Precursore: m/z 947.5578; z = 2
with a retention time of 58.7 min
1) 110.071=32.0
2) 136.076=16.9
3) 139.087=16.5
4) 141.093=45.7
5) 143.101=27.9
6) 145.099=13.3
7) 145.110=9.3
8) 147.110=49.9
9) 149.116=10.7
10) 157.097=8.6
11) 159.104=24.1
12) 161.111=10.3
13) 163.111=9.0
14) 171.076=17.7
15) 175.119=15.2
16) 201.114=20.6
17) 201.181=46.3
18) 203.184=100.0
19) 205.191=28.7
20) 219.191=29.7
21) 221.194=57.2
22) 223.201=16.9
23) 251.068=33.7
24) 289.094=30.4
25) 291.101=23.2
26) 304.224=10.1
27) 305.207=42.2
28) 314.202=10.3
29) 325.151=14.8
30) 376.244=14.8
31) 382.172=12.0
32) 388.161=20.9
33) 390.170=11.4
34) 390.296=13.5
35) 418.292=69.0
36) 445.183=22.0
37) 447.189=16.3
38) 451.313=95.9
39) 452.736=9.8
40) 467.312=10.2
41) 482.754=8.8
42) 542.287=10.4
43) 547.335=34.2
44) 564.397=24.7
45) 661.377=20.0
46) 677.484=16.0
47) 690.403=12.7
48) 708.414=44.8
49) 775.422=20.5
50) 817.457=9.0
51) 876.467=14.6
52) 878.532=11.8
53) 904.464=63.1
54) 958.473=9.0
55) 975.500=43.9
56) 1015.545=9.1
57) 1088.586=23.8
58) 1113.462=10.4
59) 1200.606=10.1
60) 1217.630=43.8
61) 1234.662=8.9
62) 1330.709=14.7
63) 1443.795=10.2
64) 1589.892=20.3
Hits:
  [iTRAQ8plex]-LENNEALELLK[iTRAQ8plex] (confidence 0.99)
Calculated mass: 1893.1033 Da; Precursor error: -1.2 ppm; Intensity explained: 34%; Cleavages seen: 10 of 10; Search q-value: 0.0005; Peptide ends: one end was not made by the enzyme
Assignments: 451.313 = y1, 418.292 = b1, 904.464 = b5, 975.500 = b6, 1217.630 = b8, 547.335 = b2, 564.397 = y2, 1088.586 = b7, 775.422 = b4, 661.377 = b3, 677.484 = y3, 1330.709 = b9, 876.467 = a5, 390.296 = a1, 1443.795 = b10, 1200.606 = b8-NH3, 958.473 = b6-NH3

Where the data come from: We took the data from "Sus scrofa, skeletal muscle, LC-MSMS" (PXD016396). The sample was obtained from Sus scrofa domesticus. Conditions of this sample: run type: fraction series; strain: Duroc x Landrace x Large White crossbred; material: longissimus dorsi skeletal muscle; multiplexed diets: control (1.31% lysine), lysine deficiency (0.83% lysine), lysine rescue, pooled reference; fraction: 10. Digestion: trypsin. Measured on Orbitrap Fusion (HCD).